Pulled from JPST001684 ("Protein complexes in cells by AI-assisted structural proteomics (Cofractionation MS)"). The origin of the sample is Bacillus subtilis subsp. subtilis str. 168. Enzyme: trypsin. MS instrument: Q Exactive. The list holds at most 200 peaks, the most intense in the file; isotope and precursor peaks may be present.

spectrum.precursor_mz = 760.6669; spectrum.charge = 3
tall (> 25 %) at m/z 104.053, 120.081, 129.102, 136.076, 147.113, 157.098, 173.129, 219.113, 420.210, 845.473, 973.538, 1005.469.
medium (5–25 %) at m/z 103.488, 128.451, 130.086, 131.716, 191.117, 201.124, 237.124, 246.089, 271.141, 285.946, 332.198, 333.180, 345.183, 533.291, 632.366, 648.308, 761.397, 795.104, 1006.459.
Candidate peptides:
* FALMNMDGMTYDELDLSGEK - fairly high
Modifications: none
Elemental formula: C97H150N22O35S3
Precursor mass error: -0.3 ppm
Bonds covered: 8 of 19
Protein: Valine--tRNA ligase (valS, Q05873)
Protein's organism: Bacillus subtilis
Measured neutral mass: 2278.979 Da
Assigned peaks: 104.053 imm M, 120.081 imm F, 129.102 y1-H2O, 130.086 y1-NH3, 136.076 imm Y, 147.113 y1, 173.129 internal LS-CO, 191.117 a2, 201.124 internal LS, 219.113 b2, 246.089 internal MN, 332.198 b3, 333.180 y3, 420.210 y4, 533.291 y5, 648.308 y6, 1005.469 y9